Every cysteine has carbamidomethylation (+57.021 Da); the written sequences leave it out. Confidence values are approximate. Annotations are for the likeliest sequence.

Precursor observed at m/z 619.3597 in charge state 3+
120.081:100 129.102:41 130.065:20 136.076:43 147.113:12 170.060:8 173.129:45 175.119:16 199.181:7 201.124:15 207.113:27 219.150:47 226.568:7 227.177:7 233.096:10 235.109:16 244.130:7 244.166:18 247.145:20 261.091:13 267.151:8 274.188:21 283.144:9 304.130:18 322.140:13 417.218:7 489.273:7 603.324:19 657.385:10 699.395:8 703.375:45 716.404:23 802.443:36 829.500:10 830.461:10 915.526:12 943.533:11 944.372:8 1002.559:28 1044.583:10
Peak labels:
175.12: y1 +R
489.27: y4 +KAD
603.32: y5 +N
716.40: y6 +L
829.50: y7 +L
943.53: y8 +N
1044.58: y9 +T
657.39: y12^2 +GVI
699.40: b7
Proposed sequence: VSDKIGVITNLLNKADR, highly likely, 90%
Chemical formula: C80H142N24O26
Calculated mass: 1855.0527 Da
Precursor error: +2.5 ppm
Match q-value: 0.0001
Protein match: Phosphoglycerate kinase (pgk, H9UA74)
Taxon: Fervidobacterium pennivorans
Further peaks fit a co-eluting peptide: AYSLVSLNDVR [z=2] - b2 235.11, y2 274.19, b3 322.14, y6 703.38, y7 802.44, y8 915.53, y9 1002.56

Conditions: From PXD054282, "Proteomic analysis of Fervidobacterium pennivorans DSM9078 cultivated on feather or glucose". Sample species: Fervidobacterium pennivorans DSM 9078. The sample: strain: DSM 9078; genome: CP003260. The protease used was trypsin. The mass spectrometer used for acquisition was Orbitrap Exploris 480.